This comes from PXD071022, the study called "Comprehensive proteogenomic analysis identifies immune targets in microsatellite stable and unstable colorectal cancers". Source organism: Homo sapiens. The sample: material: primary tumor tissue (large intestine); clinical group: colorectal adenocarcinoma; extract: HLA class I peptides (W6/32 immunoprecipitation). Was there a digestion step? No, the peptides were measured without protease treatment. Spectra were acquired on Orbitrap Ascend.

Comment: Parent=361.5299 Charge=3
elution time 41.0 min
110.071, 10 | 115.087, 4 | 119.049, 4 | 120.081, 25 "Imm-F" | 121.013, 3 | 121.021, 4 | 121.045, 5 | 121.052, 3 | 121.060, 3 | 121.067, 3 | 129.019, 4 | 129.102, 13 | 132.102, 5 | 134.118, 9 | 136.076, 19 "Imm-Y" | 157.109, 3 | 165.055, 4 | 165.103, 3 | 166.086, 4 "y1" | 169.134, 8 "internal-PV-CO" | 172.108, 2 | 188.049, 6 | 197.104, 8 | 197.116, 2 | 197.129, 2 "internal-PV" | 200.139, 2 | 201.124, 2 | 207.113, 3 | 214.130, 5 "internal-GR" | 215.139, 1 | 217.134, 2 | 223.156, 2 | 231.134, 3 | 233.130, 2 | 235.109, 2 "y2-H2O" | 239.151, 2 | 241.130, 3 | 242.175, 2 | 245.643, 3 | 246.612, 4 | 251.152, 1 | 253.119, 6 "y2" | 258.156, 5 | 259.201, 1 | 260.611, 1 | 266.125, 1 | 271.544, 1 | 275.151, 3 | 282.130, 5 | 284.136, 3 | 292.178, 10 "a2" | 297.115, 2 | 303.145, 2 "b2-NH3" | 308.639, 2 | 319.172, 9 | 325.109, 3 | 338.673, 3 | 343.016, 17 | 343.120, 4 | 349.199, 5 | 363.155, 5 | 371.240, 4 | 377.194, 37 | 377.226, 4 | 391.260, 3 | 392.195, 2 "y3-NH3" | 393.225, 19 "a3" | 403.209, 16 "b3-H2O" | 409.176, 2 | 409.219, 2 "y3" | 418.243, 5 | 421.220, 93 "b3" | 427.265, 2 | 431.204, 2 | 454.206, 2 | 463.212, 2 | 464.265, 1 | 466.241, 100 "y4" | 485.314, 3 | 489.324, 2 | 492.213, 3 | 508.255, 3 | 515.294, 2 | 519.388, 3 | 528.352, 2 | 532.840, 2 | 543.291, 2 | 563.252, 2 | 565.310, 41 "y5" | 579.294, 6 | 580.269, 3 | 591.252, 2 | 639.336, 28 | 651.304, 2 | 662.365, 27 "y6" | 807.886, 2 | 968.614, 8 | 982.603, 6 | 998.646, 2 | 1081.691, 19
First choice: RYTPVGRSF
Confidence: 99%
Calculated mass: 1081.5669 Da
Share of listed intensity explained: 51%
Backbone bonds with an ion: 6 of 8
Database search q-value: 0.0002
Order not shown by the fragments: R1-T3